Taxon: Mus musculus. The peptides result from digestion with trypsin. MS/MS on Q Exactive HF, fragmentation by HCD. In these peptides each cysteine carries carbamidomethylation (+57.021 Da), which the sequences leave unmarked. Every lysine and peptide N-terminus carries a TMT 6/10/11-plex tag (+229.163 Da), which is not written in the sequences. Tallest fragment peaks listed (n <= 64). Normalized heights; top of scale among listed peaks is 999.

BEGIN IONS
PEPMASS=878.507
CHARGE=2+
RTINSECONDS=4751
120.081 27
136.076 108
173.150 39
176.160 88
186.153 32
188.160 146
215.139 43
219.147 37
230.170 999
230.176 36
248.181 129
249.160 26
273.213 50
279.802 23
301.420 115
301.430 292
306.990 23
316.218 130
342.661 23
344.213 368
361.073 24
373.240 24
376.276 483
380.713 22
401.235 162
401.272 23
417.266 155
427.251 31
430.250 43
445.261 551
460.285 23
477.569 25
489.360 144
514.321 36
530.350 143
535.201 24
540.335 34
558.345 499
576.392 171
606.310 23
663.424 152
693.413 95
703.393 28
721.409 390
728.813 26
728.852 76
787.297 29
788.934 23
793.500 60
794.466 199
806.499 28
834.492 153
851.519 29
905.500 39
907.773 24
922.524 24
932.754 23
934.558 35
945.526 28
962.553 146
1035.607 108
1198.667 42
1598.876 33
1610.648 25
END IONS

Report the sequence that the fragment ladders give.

The uncharged mass of the precursor at m/z 878.507 (2+) is 1754.999 Da.

y series, reading in from the C-terminus, initial value water plus a proton (19.018):
y1 376.276: +357.258 = K(+229.16)
y2 489.360: +113.084 = L/I
y3 576.392: +87.032 = S
y4 663.424: +87.032 = S
y5 794.466: +131.042 = M
y6 922.524: +128.058 = Q
y7 1035.607: +113.083 = L/I
y8 1198.667: +163.060 = Y
Whole peptide (MH+) minus the last y ion: 557.34 = residues left unassigned

b series, N-terminal end first, starting from the mass of a proton (1.007):
b1 344.213: +343.206 = N with the terminal +229.16
b2 445.261: +101.048 = T
b3 558.345: +113.084 = L/I
b4 721.409: +163.064 = Y
b5 834.492: +113.083 = L/I
b6 962.553: +128.061 = Q

Matched to NTLYLQMSSLK, 1755.001 Da calc. These steps cannot tell L from I.

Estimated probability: 99%
Peak labels: 136.076 immonium Y, 215.139 internal-TL, 230.170 tag ion, 316.218 a1, 344.213 b1, 376.276 y1, 417.266 a2, 427.251 b2-H2O, 445.261 b2, 489.360 y2, 530.350 a3, 540.335 b3-H2O, 558.345 b3, 576.392 y3, 663.424 y4, 693.413 a4, 703.393 b4-H2O, 721.409 b4, 794.466 y5, 806.499 a5, 834.492 b5, 905.500 y6-NH3, 922.524 y6, 934.558 a6, 945.526 b6-NH3, 962.553 b6, 1035.607 y7, 1198.667 y8